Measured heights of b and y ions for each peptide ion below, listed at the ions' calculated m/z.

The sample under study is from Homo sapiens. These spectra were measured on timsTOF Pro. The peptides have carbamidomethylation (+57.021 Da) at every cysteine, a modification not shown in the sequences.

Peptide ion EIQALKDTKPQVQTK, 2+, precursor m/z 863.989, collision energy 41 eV
BEGIN PEAKS
- (248.160;16) <y2>
- (371.193;33) <b3>
- (376.219;36) <y3>
- (442.230;100) <b4>
- (475.287;49) <y4>
- (555.314;45) <b5>
- (603.346;31) <y5>
- (683.409;31) <b6>
- (700.399;57) <y6>
- (798.436;8) <b7>
- (828.494;27) <y7>
- (899.483;26) <b8>
- (929.541;8) <y8>
- (1027.578;24) <b9>
- (1044.568;37) <y9>
- (1172.663;21) <y10>
- (1285.747;8) <y11>
- (1356.785;19) <y12>
END PEAKS

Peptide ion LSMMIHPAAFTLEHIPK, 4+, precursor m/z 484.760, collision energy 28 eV
BEGIN PEAKS
- (201.123;62) <b2>
- (244.166;100) <y2>
- (357.250;38) <y3>
- (419.245;53) <y7(2+)>
- (463.204;71) <b4>
- (494.309;12) <y4>
- (550.275;68) <b10(2+)>
- (576.288;12) <b5>
- (612.343;32) <y11(2+)>
- (623.351;32) <y5>
- (680.872;22) <y12(2+)>
- (713.347;29) <b6>
- (736.435;26) <y6>
- (802.935;40) <y14(2+)>
- (837.483;57) <y7>
- (868.455;62) <y15(2+)>
- (1055.588;26) <y9>
- (1126.625;60) <y10>
- (1223.678;60) <y11>
END PEAKS

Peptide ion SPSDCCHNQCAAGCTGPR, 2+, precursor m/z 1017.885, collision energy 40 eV
BEGIN PEAKS
- (387.151;100) <b4>
- (647.293;35) <y6>
- (707.212;18) <b6>
- (844.271;57) <b7>
- (949.398;48) <y9>
- (958.314;92) <b8>
- (1077.456;35) <y10>
- (1328.558;15) <y12>
END PEAKS

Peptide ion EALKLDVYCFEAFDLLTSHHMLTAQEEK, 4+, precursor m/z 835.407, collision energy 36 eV
BEGIN PEAKS
- (276.155;19) <y2>
- (385.226;43) <b7(2+)>
- (405.198;36) <y3>
- (442.266;34) <b4>
- (466.758;19) <b8(2+)>
- (475.237;30) <y8(2+)>
- (533.257;40) <y4>
- (546.773;71) <b9(2+)>
- (555.350;49) <b5>
- (604.294;36) <y5>
- (612.296;33) <y10(2+)>
- (620.308;41) <b10(2+)>
- (655.812;33) <y11(2+)>
- (670.377;10) <b6>
- (684.829;95) <b11(2+)>
- (705.341;59) <y6>
- (706.335;10) <y12(2+)>
- (720.347;58) <b12(2+)>
- (762.877;53) <y13(2+)>
- (769.445;28) <b7>
- (818.425;19) <y7>
- (819.419;46) <y14(2+)>
- (851.395;8) <b14(2+)>
- (876.933;42) <y15(2+)>
- (932.509;75) <b8>
- (949.466;37) <y8>
- (950.467;63) <y16(2+)>
- (985.986;61) <y17(2+)>
- (1050.507;72) <y18(2+)>
- (1086.525;8) <y9>
- (1092.539;27) <b9>
- (1124.041;100) <y19(2+)>
- (1204.057;24) <y20(2+)>
- (1223.584;22) <y10>
- (1239.608;49) <b10>
- (1368.164;8) <b23(2+)>
- (1411.663;20) <y12>
- (1439.688;20) <b12>
END PEAKS

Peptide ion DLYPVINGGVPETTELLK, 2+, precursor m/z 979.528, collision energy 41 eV
BEGIN PEAKS
- (229.118;37) <b2>
- (373.281;15) <y3>
- (392.182;58) <b3>
- (489.234;41) <b4>
- (502.324;6) <y4>
- (588.303;56) <b5>
- (603.371;29) <y5>
- (701.387;100) <b6>
- (704.419;38) <y6>
- (815.430;41) <b7>
- (833.461;26) <y7>
- (872.451;13) <b8>
- (929.473;15) <b9>
- (930.514;78) <y8>
- (1028.541;16) <b10>
- (1029.583;22) <y9>
- (1086.604;14) <y10>
- (1143.626;13) <y11>
- (1257.668;26) <y12>
- (1370.753;13) <y13>
- (1566.874;15) <y15>
END PEAKS

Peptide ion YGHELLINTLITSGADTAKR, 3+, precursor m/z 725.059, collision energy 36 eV
BEGIN PEAKS
- (475.299;50) <y4>
- (487.194;12) <b4>
- (521.272;79) <b9(2+)>
- (577.814;49) <b10(2+)>
- (590.326;28) <y5>
- (600.278;54) <b5>
- (661.363;100) <y6>
- (684.880;34) <b12(2+)>
- (713.362;29) <b6>
- (718.384;70) <y7>
- (805.416;96) <y8>
- (826.446;71) <b7>
- (906.464;39) <y9>
- (940.489;27) <b8>
- (1000.028;77) <b19(2+)>
- (1019.548;96) <y10>
- (1041.536;51) <b9>
- (1347.723;11) <y13>
END PEAKS

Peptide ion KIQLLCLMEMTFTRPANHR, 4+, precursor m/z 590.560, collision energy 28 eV
BEGIN PEAKS
- (312.178;37) <y2>
- (370.245;65) <b3>
- (375.710;85) <y6(2+)>
- (378.725;14) <b6(2+)>
- (426.221;74) <y3>
- (483.329;15) <b4>
- (499.768;9) <y8(2+)>
- (550.291;36) <y9(2+)>
- (594.311;6) <y5>
- (596.413;32) <b5>
- (615.812;100) <y10(2+)>
- (680.333;22) <y11(2+)>
- (681.353;43) <b11(2+)>
- (745.853;32) <y12(2+)>
- (756.444;36) <b6>
- (802.395;39) <y13(2+)>
- (869.528;17) <b7>
- (882.411;44) <y14(2+)>
- (1000.568;6) <b8>
- (1129.611;8) <b9>
END PEAKS

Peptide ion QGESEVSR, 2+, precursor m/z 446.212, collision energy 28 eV
BEGIN PEAKS
- (262.151;31) <y2>
- (315.130;9) <b3>
- (361.219;65) <y3>
- (402.162;23) <b4>
- (490.262;67) <y4>
- (531.205;24) <b5>
- (577.294;100) <y5>
- (706.337;43) <y6>
- (763.358;59) <y7>
END PEAKS

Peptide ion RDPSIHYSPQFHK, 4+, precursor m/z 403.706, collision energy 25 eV
BEGIN PEAKS
- (272.135;36) <b2>
- (284.172;55) <y2>
- (353.685;34) <b6(2+)>
- (369.188;7) <b3>
- (372.195;50) <y6(2+)>
- (431.240;43) <y3>
- (435.217;38) <b7(2+)>
- (456.220;8) <b4>
- (478.733;35) <b8(2+)>
- (522.257;23) <y8(2+)>
- (569.304;78) <b5>
- (656.352;40) <y5>
- (706.363;48) <b6>
- (728.354;40) <y12(2+)>
- (743.383;100) <y6>
END PEAKS

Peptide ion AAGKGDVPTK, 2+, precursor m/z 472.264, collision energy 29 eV
BEGIN PEAKS
- (248.160;18) <y2>
- (328.198;97) <b4>
- (345.213;85) <y3>
- (444.282;17) <y4>
- (500.246;98) <b6>
- (559.309;70) <y5>
- (599.315;95) <b7>
- (616.330;87) <y6>
- (744.425;100) <y7>
- (801.446;22) <y8>
- (872.484;77) <y9>
END PEAKS

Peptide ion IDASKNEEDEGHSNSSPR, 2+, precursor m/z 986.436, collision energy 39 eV
BEGIN PEAKS
- (229.118;73) <b2>
- (300.155;92) <b3>
- (359.204;77) <y3>
- (387.187;26) <b4>
- (446.236;43) <y4>
- (515.282;64) <b5>
- (560.279;57) <y5>
- (629.325;68) <b6>
- (647.311;57) <y6>
- (758.368;100) <b7>
- (784.370;33) <y7>
- (841.391;75) <y8>
- (887.411;38) <b8>
- (970.434;13) <y9>
- (1002.437;90) <b9>
- (1085.461;62) <y10>
- (1131.480;24) <b10>
- (1188.501;25) <b11>
- (1214.503;13) <y11>
- (1325.560;24) <b12>
- (1457.589;12) <y13>
- (1672.716;45) <y15>
END PEAKS

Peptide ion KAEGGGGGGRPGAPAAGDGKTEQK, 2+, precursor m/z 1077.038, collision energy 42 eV
BEGIN PEAKS
- (505.262;58) <y4>
- (690.378;83) <y6>
- (862.427;11) <y8>
- (1004.501;60) <y10>
- (1101.553;100) <y11>
END PEAKS

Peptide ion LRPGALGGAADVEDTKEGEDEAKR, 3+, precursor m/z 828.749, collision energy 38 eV
BEGIN PEAKS
- (374.251;63) <y3>
- (432.756;60) <b10(2+)>
- (490.270;41) <b11(2+)>
- (495.304;99) <b5>
- (503.294;25) <y4>
- (531.265;84) <y9(2+)>
- (581.789;59) <y10(2+)>
- (608.388;52) <b6>
- (618.321;28) <y5>
- (639.302;66) <y11(2+)>
- (661.839;29) <b14(2+)>
- (665.409;24) <b7>
- (712.362;100) <b15(2+)>
- (747.363;33) <y6>
- (753.358;47) <y13(2+)>
- (776.410;67) <b16(2+)>
- (804.385;46) <y7>
- (840.931;52) <b17(2+)>
- (864.505;40) <b10>
- (869.442;12) <b18(2+)>
- (933.427;13) <y8>
- (933.963;70) <b19(2+)>
- (979.532;65) <b11>
- (1061.522;12) <y9>
- (1108.027;31) <y22(2+)>
- (1155.564;34) <b23(2+)>
- (1322.670;16) <b14>
- (1406.639;30) <y12>
END PEAKS